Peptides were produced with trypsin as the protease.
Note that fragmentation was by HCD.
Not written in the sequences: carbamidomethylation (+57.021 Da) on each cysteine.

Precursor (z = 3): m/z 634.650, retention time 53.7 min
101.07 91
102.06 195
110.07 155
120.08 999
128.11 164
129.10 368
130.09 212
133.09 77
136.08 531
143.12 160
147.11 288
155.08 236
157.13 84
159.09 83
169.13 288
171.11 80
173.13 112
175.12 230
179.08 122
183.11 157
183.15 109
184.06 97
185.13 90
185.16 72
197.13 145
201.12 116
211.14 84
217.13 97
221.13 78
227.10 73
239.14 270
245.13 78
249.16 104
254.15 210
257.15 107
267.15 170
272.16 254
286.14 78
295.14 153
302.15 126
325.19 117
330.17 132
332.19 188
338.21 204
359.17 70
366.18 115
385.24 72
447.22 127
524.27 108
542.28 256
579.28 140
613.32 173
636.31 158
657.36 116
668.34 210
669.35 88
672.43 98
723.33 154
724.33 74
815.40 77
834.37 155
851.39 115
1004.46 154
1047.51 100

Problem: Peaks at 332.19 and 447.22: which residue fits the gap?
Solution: The gap amounts to 115.03; the matching residue is aspartate (D) at residue mass 115.03.

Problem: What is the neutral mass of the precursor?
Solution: That works out to 1900.928 Da: (m/z − 1.00728) × 3.

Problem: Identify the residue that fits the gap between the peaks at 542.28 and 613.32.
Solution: gap=71.04; residue=alanine (A); residue mass=71.04

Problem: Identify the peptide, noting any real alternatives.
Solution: (+42.01)-LTVADALEPVQFEDGQK 0.90

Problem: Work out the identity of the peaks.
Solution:
147.11,y1
332.19,y3
447.22,y4
723.33,y6
851.39,y7
1047.51,y9
524.27,y9++
257.15,b2
542.28,b5
613.32,b6
129.10,y1-H2O
130.09,y1-NH3
834.37,y7-NH3
636.31,y11-H2O++
239.14,b2-H2O
338.21,b3-H2O
128.11,a1
254.15,internal TVA-H2O
272.16,internal TVA
286.14,internal VAD
325.19,internal PVQ
101.07,imm. Q
102.06,imm. E
120.08,imm. F

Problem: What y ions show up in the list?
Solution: y1, y3, y4, y6, y7 and y9.